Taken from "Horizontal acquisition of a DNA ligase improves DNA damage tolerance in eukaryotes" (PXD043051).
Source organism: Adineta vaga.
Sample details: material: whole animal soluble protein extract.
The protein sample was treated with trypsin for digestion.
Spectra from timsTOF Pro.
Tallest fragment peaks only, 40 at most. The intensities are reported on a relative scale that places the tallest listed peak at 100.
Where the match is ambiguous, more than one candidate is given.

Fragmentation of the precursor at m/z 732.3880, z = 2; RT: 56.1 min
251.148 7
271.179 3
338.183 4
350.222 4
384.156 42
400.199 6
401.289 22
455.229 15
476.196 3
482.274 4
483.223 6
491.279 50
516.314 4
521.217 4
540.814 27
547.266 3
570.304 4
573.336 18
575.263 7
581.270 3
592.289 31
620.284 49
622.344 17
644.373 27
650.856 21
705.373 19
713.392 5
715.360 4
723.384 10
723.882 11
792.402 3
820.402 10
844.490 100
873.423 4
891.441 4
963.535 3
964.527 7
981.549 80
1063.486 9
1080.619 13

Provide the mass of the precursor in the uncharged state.
1462.761 Da, i.e. (m/z − 1.00728) × 2.

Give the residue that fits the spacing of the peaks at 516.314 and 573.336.
The step is 57.022; glycine (G) has residue mass 57.021 and matches it.

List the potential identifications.
YGYVHLSAGDLLR
ID confidence: 0.99

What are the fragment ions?
271.18: y_2-NH3, 338.18: internal HLS, 350.22: internal VHL, 384.16: b_3, 400.20: internal YVH, 401.29: y_3, 455.23: a_4, 482.27: y_9-H2O 2+, 483.22: b_4, 491.28: y_9 2+, 516.31: y_4, 540.81: y_10 2+, 573.34: y_5, 592.29: a_5, 620.28: b_5, 622.34: y_11 2+, 644.37: y_6, 650.86: y_12 2+, 713.39: y_7-H2O, 715.36: b_6-H2O, 723.38: precursor-H2O 2+, 723.88: precursor-H2O 2+ 13C, 792.40: a_7, 820.40: b_7, 844.49: y_8, 873.42: b_8-H2O, 891.44: b_8, 963.54: y_9-H2O, 964.53: y_9-NH3, 981.55: y_9, 1063.49: b_10, 1080.62: y_10

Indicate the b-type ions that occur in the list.
b3, b4, b5, b7, b8 and b10.

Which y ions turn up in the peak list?
y3, y4, y5, y6, y8, y9, y10, y11 and y12.

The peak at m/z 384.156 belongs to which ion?
Ion: b_3. m/z: 384.156. Corresponds to the first 3 residues (YGY), charge 1+.

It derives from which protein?
UMP-CMP kinase (XAT740_LOCUS32243, A0A815IIB8, Adineta ricciae), residues 30 to 42; number of other genes with the same peptide: 14.